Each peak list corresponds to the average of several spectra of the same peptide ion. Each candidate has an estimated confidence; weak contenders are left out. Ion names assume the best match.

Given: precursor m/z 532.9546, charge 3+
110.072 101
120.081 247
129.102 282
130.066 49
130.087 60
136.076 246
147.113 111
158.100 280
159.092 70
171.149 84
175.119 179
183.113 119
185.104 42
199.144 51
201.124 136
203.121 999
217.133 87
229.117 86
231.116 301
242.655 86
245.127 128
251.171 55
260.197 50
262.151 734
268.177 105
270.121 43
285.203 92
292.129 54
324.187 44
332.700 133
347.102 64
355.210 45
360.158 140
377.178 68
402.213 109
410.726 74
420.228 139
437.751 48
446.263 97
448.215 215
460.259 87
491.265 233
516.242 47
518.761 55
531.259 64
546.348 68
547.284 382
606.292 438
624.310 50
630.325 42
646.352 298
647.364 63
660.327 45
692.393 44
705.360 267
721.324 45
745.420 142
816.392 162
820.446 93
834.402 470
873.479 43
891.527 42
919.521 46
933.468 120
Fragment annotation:
175.12 y1
262.15 y2
377.18 y3
448.22 y4
547.28 y5
646.35 y6
745.42 y7
873.48 y8
285.20 b2
245.13 y2-NH3
268.18 b2-NH3
120.08 F immonium
136.08 Y immonium
647.36 y6 13C
Top hit: KRP(+31.99)FYQVVVADSR
Match probability: 0.99
Monoisotopic mass: 1595.8420 Da
Intensity explained: 31%
Protein: Small ribosomal subunit protein bS16 (rpsP, P0A7T3)
Location: 13-25
Protein's organism: Escherichia coli
Residues the ladder does not order: K1-R2, P3-Y5

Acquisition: The biological source of the sample is Escherichia coli. Method used for fragmentation: HCD.